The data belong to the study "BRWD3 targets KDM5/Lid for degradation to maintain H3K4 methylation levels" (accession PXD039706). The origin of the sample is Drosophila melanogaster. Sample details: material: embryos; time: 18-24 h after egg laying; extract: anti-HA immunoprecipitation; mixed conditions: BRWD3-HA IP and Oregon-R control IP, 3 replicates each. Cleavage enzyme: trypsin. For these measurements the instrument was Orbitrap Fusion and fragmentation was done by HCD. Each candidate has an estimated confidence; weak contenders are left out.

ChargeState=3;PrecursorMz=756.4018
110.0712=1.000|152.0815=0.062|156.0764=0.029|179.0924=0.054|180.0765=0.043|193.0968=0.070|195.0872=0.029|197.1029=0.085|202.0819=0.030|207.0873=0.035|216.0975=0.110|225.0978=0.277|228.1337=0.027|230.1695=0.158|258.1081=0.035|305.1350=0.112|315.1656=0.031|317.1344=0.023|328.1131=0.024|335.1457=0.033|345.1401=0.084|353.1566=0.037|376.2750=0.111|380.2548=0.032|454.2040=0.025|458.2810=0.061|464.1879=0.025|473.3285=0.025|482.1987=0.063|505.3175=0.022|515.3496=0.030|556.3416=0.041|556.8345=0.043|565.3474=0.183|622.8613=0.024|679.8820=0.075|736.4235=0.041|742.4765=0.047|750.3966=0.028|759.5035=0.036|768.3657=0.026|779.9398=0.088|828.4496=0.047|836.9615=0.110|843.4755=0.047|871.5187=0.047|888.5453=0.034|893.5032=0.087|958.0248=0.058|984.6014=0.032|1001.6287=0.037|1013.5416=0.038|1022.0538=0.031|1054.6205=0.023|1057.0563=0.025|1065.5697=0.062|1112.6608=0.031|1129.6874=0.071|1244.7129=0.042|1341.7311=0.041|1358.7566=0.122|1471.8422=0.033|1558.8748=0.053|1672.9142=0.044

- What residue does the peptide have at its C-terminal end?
  K, lysine.

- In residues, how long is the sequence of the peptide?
  Number of residues: 17.

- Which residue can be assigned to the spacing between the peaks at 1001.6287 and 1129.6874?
  With a residue mass of 128.0586, glutamine (Q) matches the gap of 128.0587.

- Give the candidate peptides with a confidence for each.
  {"HSQELNSINDQLENLRK(tmt)": 0.99}

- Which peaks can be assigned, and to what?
  - y1, 376.2750
- y4, 759.5035
- y4++, 380.2548
- y5, 888.5453
- y6, 1001.6287
- y7, 1129.6874
- y7++, 565.3474
- y8, 1244.7129
- y8++, 622.8613
- y9, 1358.7566
- y9++, 679.8820
- y10, 1471.8422
- y10++, 736.4235
- y11, 1558.8748
- y11++, 779.9398
- y12, 1672.9142
- y12++, 836.9615
- y13++, 893.5032
- y14++, 958.0248
- y15++, 1022.0538
- y16++, 1065.5697
- b2, 225.0978
- b3, 353.1566
- b4, 482.1987
- y2-NH3, 515.3496
- y4-NH3, 742.4765
- y5-NH3, 871.5187
- y6-NH3, 984.6014
- y7-NH3, 1112.6608
- y7-H2O++, 556.3416
- y7-NH3++, 556.8345
- y9-NH3, 1341.7311
- y12-NH3++, 828.4496
- y15-NH3++, 1013.5416
- y16-NH3++, 1057.0563
- b2-H2O, 207.0873
- b3-H2O, 335.1457
- b4-H2O, 464.1879
- a2, 197.1029
- a4, 454.2040
- precursor-H2O+++, 750.3966
- int NS, 202.0819
- int SQ, 216.0975
- int LN, 228.1337
- int QE, 258.1081
- int LNS, 315.1656
- int SQE, 345.1401
- Imm-H, 110.0712
- tag ion, 230.1695

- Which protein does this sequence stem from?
  Myosin heavy chain, non-muscle (zip, Q99323), residues 1285 to 1301; it is shared, with other genes numbering 1.

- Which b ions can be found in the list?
  b2, b3 and b4.

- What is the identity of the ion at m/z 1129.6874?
  Peak at m/z 1129.6874, assigned y7: the last 7 residues (QLENLRK), charge 1+.

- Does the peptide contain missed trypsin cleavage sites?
  n = 1; after R16.